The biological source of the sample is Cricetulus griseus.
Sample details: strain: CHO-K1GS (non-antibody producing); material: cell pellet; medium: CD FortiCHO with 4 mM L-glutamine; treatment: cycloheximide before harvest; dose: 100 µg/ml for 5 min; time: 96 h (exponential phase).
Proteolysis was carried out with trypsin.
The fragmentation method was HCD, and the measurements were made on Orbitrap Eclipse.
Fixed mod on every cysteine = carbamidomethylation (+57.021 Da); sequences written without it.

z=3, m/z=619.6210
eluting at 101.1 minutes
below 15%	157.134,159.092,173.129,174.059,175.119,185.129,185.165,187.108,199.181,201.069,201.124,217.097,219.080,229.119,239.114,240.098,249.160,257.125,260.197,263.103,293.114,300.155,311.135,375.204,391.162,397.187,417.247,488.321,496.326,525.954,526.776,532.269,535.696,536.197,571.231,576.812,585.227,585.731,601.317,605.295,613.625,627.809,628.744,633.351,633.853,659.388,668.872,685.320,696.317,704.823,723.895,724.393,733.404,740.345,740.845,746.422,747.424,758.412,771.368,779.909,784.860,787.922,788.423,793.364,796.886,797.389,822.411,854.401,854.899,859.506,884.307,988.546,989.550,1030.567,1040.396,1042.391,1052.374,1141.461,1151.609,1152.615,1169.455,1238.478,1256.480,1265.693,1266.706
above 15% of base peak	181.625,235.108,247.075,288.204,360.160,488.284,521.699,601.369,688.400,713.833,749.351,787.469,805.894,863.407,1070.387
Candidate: MDLAGDSDGWVSLAELR and a sodium ion in place of a proton (+21.982 Da), position not fixed by the fragments
Estimated confidence: 0.90
Also possible: n/a
Observed mass: 1855.841 Da
Peak identities: internal LA-CO at 157.13 | imm. W at 159.09 | internal SL-CO at 173.13 | y1+ at 175.12 | internal LA at 185.13 | internal VS at 187.11 | internal SL at 201.12 | a2+ at 219.08 | internal DL at 229.12 | b2+ at 247.08 | y2+ at 288.20 | internal DLA at 300.16 | b3+ at 360.16 | y3+ at 417.25 | y4+ at 488.28 | y5+ at 601.37 | y11++ at 627.81 | y12++ at 685.32 | y6+ at 688.40 | y13-H2O++ at 704.82 | y13++ at 713.83 | y14-H2O++ at 740.35 | y14-NH3++ at 740.85 | y14++ at 749.35 | y7+ at 787.47 | y15-H2O++ at 796.89 | y15-H2O++ isotope at 797.39 | y15++ at 805.89 | y16-H2O++ at 854.40 | y16-NH3++ at 854.90 | y16++ at 863.41 | b9+ at 884.31 | y9+ at 1030.57 | a10+ at 1042.39 | b10-H2O+ at 1052.37 | b10+ at 1070.39 | a11+ at 1141.46 | b11+ at 1169.46 | b12-H2O+ at 1238.48 | b12+ at 1256.48